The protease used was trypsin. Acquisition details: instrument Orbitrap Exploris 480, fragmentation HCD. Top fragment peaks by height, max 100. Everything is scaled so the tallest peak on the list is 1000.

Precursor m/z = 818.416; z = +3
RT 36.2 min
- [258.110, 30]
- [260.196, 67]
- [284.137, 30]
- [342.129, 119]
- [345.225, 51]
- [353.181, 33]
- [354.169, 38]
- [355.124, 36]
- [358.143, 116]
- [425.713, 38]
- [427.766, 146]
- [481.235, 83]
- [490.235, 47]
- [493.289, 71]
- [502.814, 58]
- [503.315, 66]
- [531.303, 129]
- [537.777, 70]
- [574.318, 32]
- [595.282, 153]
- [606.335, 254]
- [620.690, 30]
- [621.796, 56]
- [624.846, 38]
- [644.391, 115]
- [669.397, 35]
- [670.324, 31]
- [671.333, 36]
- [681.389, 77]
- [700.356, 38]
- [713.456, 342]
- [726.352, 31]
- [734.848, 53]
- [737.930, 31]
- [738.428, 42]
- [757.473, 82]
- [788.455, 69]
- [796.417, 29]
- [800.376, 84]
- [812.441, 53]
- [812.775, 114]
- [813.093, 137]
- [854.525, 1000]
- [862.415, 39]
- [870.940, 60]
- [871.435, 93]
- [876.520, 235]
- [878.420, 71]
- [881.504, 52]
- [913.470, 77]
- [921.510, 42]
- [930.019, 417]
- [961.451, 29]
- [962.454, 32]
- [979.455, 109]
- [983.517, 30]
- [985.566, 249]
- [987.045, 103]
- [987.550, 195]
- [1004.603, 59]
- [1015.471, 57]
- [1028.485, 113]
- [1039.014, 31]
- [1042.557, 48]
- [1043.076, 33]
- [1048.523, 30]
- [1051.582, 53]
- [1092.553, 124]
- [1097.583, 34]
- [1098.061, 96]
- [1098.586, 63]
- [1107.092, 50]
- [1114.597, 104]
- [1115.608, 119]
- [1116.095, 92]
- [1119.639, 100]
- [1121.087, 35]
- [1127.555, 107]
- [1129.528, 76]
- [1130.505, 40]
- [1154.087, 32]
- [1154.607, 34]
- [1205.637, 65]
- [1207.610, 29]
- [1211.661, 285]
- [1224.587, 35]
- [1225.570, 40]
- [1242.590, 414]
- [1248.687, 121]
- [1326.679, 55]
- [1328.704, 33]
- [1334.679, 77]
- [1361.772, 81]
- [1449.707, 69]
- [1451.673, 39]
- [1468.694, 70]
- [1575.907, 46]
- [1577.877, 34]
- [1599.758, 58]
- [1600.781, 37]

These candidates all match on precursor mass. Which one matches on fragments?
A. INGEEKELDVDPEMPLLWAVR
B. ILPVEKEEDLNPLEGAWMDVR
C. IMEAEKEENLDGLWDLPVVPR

A, which is INGEEKELDVDPEMPLLWAVR.

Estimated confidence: 0.99
Peaks accounted for:
342.129  DPE internal
345.225  y3
358.143  PEM internal
427.766  y7++
493.289  y8++
531.303  y4
606.335  y10++
621.796  b11++
644.391  y5
670.324  b12++
671.333  b6
734.848  b13++
757.473  y6
800.376  b7
854.525  y7
913.470  b8
985.566  y8
1028.485  b9
1097.583  y9-NH3
1114.597  y9
1115.608  y9 M+1
1127.555  b10
1211.661  y10
1224.587  b11-H2O
1225.570  b11-NH3
1242.590  b11
1326.679  y11
1451.673  b13-NH3
1468.694  b13